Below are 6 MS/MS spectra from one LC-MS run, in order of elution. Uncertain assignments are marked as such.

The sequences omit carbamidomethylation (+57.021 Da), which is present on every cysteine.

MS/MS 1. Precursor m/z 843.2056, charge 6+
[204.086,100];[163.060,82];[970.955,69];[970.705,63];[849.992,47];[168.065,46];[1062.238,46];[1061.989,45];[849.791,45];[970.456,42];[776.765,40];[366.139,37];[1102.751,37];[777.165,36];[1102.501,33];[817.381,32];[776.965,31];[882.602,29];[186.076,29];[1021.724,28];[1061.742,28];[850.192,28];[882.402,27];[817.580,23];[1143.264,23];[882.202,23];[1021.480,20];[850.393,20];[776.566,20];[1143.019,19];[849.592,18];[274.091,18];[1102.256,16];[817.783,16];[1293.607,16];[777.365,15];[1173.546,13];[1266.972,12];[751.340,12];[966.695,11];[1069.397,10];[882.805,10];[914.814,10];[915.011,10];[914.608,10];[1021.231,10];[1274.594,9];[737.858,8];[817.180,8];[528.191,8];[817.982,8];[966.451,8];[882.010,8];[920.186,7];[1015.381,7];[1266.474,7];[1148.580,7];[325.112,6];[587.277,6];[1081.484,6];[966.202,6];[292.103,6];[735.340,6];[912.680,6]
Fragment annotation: nothing assigned
Top candidate: no reliable match

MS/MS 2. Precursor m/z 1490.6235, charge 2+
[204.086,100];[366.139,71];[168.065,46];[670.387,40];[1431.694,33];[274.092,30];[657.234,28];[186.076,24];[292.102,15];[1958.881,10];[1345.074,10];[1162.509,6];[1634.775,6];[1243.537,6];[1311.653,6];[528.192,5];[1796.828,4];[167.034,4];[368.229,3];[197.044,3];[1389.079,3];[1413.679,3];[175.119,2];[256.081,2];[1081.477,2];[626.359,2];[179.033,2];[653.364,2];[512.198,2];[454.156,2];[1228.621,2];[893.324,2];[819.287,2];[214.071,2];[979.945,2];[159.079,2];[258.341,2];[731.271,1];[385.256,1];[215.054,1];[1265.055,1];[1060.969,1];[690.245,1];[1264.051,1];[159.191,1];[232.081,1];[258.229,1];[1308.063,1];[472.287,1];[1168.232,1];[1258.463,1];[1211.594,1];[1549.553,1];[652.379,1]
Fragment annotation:
- y1 +R, 175.119
- y3 +PL, 385.256
- y4 +S, 472.287
- y6 +PT, 670.387
- y3-NH3, 368.229
- y6-H2O, 652.379
- y6-NH3, 653.364
- oxonium HexNAc-2H2O, 168.065
- oxonium HexNAc-H2O, 186.076
- oxonium HexNAc, 204.086
- oxonium NeuAc-H2O, 274.092
- oxonium NeuAc, 292.102
- oxonium HexHexNAc, 366.139
- oxonium Hex2HexNAc, 528.192
- oxonium HexHexNAcNeuAc, 657.234
- Y4^2+, 979.945
- Y5^2+, 1060.969
- Y0, 1228.621
- Y1, 1431.694
- Y2, 1634.775
- Y3, 1796.828
- Y4, 1958.881
Top candidate: ENISDPTSPLR plus an N-glycan near 1752 Da; its composition is open
Confidence: good

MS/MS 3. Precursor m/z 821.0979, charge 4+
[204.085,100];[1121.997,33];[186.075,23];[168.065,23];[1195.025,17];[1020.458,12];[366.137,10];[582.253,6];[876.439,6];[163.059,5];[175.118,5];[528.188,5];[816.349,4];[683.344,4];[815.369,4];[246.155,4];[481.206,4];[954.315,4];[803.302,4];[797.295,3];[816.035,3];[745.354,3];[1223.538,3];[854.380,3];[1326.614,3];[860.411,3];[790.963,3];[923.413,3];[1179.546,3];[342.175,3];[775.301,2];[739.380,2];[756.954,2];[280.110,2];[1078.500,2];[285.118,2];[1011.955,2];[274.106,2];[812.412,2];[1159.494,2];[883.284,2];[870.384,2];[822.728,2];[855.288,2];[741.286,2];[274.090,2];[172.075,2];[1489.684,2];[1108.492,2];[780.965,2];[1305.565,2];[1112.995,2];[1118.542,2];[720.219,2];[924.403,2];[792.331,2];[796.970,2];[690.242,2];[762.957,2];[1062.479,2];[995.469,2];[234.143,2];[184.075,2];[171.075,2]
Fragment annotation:
- y1 +R, 175.118
- y2 +A, 246.155
- y7, 739.380
- y8 +H, 876.439
- y10 +SD, 1078.500
- y11 +T, 1179.546
- y12 +F, 1326.614
- y13 +Y, 1489.684
- b3-H2O, 285.118
- b17-H2O^2+, 924.403
- oxonium HexNAc-2H2O, 168.065
- oxonium HexNAc-H2O, 186.075
- oxonium HexNAc, 204.085
- oxonium HexHexNAc, 366.137
- oxonium Hex2HexNAc, 528.188
- Y2^3+, 816.035
- Y0^2+, 1020.458
- Y1^2+, 1121.997
- Y1+Fuc^2+, 1195.025
- Y2^2+, 1223.538
Top candidate: N(HexNAc3Hex3Fuc1)STFTYFTSDHGGHLEAR
Confidence: good

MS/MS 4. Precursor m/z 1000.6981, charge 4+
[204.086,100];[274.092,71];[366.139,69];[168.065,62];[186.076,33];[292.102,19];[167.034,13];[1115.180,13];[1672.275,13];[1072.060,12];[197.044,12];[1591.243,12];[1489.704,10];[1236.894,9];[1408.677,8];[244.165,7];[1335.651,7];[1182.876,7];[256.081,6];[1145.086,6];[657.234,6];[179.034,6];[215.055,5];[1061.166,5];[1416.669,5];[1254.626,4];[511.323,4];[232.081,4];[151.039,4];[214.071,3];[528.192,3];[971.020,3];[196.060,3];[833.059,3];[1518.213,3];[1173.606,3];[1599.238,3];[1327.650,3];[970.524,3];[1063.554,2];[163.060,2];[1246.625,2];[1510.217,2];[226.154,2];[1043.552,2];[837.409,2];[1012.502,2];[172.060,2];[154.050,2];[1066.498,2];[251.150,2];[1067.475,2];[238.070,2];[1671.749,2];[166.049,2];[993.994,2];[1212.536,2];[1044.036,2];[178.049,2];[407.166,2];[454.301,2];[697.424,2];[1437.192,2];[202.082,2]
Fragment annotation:
- y2 +PK, 244.165
- y4 +PL, 454.301
- y5 +G, 511.323
- y7 +SV, 697.424
- b2 +LH, 251.150
- y2-H2O, 226.154
- oxonium HexNAc-2H2O, 168.065
- oxonium HexNAc-H2O, 186.076
- oxonium HexNAc, 204.086
- oxonium NeuAc-H2O, 274.092
- oxonium NeuAc, 292.102
- oxonium HexHexNAc, 366.139
- oxonium Hex2HexNAc, 528.192
- oxonium HexHexNAcNeuAc, 657.234
- Y1^2+, 1043.552
- Y2^2+, 1145.086
Top candidate: LHINHNN(HexNAc5Hex5NeuAc1)LTESVGPLPK
Confidence: good

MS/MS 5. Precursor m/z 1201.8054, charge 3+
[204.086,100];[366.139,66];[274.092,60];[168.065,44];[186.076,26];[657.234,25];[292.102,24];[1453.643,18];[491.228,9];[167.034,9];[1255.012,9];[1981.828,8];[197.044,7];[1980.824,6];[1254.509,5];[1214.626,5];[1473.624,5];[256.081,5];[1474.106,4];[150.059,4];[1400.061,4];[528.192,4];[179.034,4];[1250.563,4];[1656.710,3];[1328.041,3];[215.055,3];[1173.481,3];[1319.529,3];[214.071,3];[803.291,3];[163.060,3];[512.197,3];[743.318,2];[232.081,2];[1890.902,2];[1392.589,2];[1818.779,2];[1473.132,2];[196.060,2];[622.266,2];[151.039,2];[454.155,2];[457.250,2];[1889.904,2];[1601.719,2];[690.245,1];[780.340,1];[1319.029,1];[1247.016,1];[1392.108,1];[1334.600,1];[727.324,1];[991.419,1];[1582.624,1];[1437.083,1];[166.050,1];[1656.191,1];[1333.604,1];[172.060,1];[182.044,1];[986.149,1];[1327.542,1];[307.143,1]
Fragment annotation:
- y2 +CK, 307.143
- y4 +PS, 491.228
- y5 +M, 622.266
- y7 +SA, 780.340
- b7-NH3, 743.318
- oxonium HexNAc-2H2O, 168.065
- oxonium HexNAc-H2O, 186.076
- oxonium HexNAc, 204.086
- oxonium NeuAc-H2O, 274.092
- oxonium NeuAc, 292.102
- oxonium HexHexNAc, 366.139
- oxonium HexHexNAcFuc, 512.197
- oxonium Hex2HexNAc, 528.192
- oxonium HexHexNAcNeuAc, 657.234
- Y1^2+, 727.324
- Y0, 1250.563
- Y1, 1453.643
- Y2, 1656.710
- Y3, 1818.779
- Y4, 1980.824
- Y4 isotope, 1981.828
Top candidate: LGN(HexNAc4Hex5Fuc1NeuAc2)WSAMPSCK via the M+2 peak
Confidence: good

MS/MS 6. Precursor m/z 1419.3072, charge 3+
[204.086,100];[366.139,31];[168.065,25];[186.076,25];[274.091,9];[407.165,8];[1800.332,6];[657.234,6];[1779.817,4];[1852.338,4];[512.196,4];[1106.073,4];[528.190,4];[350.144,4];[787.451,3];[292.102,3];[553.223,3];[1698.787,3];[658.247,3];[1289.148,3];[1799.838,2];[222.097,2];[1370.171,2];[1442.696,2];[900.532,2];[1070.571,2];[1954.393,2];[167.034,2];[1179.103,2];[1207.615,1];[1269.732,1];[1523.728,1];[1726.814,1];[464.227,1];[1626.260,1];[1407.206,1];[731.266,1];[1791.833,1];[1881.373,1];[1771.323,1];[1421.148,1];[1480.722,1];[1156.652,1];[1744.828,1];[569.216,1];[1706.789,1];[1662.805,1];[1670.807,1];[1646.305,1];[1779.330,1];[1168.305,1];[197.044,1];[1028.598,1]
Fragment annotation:
- y4, 464.227
- y7 +PLL, 787.451
- y8 +L, 900.532
- y9 +Q, 1028.598
- y10 +Q, 1156.652
- y11 +L, 1269.732
- oxonium HexNAc-2H2O, 168.065
- oxonium HexNAc-H2O, 186.076
- oxonium HexNAc, 204.086
- oxonium NeuAc-H2O, 274.091
- oxonium NeuAc, 292.102
- oxonium HexHexNAc, 366.139
- oxonium HexHexNAcFuc, 512.196
- oxonium Hex2HexNAc, 528.190
- oxonium HexHexNAcNeuAc, 657.234
- Y1^2+, 1106.073
- Y1+Fuc^2+, 1179.103
- Y2^2+, 1207.615
Top candidate: DHNATSILQQLPLLSAMR carrying about 2247 Da of N-glycan of unsettled composition, taking the precursor as the M+1 isotope peak
Confidence: good

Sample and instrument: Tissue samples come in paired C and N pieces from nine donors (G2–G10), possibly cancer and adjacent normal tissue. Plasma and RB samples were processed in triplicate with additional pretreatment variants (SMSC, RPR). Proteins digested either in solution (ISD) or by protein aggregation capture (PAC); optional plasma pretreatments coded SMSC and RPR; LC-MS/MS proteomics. The digest was prepared with trypsin. The peptide ions were fragmented by HCD.